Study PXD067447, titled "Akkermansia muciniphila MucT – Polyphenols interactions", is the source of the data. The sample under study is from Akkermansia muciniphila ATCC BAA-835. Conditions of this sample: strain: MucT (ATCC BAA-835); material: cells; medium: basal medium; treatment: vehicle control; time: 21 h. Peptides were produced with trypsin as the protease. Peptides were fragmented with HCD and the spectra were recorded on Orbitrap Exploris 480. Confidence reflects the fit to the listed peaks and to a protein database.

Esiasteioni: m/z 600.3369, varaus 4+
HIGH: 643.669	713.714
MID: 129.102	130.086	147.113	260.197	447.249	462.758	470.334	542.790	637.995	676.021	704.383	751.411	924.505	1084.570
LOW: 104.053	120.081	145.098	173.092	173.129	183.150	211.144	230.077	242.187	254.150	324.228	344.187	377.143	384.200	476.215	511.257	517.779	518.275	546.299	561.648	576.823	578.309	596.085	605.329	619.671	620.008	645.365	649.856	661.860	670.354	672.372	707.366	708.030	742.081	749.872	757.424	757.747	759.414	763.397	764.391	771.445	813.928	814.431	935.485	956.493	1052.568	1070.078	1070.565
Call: RSWTRPLASAGRPVFMDPLIK
Match confidence: 0.99
Lower-ranked matches: -
PTMs: none
Formula: C109H176N32O27S
Monoisotopic mass: 2397.3103 Da
Mass error: +3.4 ppm
Share of listed intensity explained: 67%
Protein match: Dihydrolipoamide acetyltransferase component of pyruvate dehydrogenase complex (Amuc_0885, B2UQI3)
Residues: 224-244
Protein's organism: Akkermansia muciniphila
Measured neutral mass: 2397.318 Da
Fragment assignments: 147.113 = y1 +K, 260.197 = y2 +I, 470.334 = y4 +PL, 672.372 = y12++, 751.411 = y14++ +AS, 344.187 = b5++, 447.249 = b12+++, 561.648 = b15+++ +PVF, 605.329 = b16+++ +M, 643.669 = b17+++ +D, 676.021 = b18+++ +P, 1070.078 = b19++ +L, 713.714 = b19+++, 129.102 = y1-H2O, 130.086 = y1-NH3, 242.187 = y2-H2O, 384.200 = b6-NH3++, 661.860 = b12-NH3++, 956.493 = b17-NH3++, 596.085 = parent-NH3++++, 183.150 = internal-PL-CO, 211.144 = internal-PL, 324.228 = internal-PLI, 104.053 = immonium M, 120.081 = immonium F
Another precursor seems to contribute: MKIALDVMGGDNAPDINVDGAKR (4+), giving 546.299 = y5, 645.365 = y6, 759.414 = y7, 771.445 = b7, 1084.570 = y10